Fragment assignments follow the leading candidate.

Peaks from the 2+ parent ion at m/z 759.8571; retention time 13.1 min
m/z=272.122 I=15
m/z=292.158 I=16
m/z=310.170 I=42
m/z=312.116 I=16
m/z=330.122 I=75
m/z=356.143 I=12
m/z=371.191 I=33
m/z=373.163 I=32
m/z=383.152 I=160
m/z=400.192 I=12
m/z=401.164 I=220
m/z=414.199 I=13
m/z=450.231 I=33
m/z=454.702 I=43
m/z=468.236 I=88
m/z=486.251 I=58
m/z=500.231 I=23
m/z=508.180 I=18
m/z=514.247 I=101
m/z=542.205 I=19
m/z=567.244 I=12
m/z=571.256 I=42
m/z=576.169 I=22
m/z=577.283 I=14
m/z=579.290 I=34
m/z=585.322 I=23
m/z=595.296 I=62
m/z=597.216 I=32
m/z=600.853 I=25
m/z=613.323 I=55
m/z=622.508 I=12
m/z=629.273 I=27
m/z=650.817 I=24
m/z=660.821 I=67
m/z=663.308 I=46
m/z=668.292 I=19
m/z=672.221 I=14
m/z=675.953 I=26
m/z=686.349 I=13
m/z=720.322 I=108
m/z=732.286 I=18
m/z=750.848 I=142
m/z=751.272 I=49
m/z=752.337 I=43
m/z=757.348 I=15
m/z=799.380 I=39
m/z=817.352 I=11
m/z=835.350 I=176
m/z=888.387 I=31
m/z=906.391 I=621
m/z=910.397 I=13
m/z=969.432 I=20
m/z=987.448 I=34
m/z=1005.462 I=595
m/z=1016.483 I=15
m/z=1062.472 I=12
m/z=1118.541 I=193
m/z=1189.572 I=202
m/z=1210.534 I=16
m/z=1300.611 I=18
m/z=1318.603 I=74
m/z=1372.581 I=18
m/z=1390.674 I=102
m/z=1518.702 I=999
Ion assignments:
ion	m/z
y2 +YK	310.170
y5 +SHE	663.308
y6 +G	720.322
y7 +N[+0.9840]	835.350
y8 +A	906.391
y9 +V	1005.462
y10 +I	1118.541
y11 +A	1189.572
y11++	595.296
y12 +E	1318.603
b3 +EAE	330.122
b4 +A	401.164
b5 +I	514.247
b6 +V	613.323
b8 +AN[+0.9840]	799.380
b13	1372.581
y7-H2O	817.352
y8-H2O	888.387
y9-H2O	987.448
y12-H2O	1300.611
y12-H2O++	650.817
b3-H2O	312.116
b4-H2O	383.152
b11-H2O	1062.472
a5	486.251
a6	585.322
precursor-H2O++	750.848
precursor	1518.702
AEA internal	272.122
Proposed peptide: EAEAIVAN[+0.9840]GSHEYK
Posterior probability: 0.99
Modifications: deamidation on N8 | Monoisotopic mass: 1517.6998 Da | Error: -0.1 ppm | Bond coverage: 10 of 13 | From protein: phenylalanine--tRNA ligase (PDIGIT_LOCUS7773, A0A9W4UGQ9) | Organism: Periconia digitata | Observed mass: 1517.700 Da | Order not shown by the fragments: E1-A2, S10-E12

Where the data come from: Source species: Periconia digitata. The sample: strain: Y3 (CNCM I-4278); material: mycelium. The proteins had been digested by trypsin. MS instrument: timsTOF Pro.